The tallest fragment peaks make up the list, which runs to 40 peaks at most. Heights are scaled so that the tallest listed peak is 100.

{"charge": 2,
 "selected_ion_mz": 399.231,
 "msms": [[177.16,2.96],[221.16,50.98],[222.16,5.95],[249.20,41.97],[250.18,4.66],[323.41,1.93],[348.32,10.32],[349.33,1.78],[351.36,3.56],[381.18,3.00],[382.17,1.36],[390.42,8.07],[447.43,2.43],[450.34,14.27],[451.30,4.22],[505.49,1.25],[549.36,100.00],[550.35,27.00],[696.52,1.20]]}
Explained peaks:
221.16 → a2
249.20 → b2
348.32 → b3
351.36 → y3
390.42 → precursor-H2O++
447.43 → b4
450.34 → y4
451.30 → y4 13C
549.36 → y5
550.35 → y5 13C
696.52 → y6
Candidates: {"TFVVFGK": "98%"}
PTMs: none | Molecular formula: C40H60N8O9 | Theoretical neutral mass: 796.4483 Da | Intensity explained: 92%

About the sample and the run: Species in the dataset: Bathymodiolus thermophilus and Bathymodiolus azoricus. The sample: material: gill tissue. Proteins were proteolysed with trypsin. Low-resolution MS/MS; allow 0.5 m/z on fragment masses.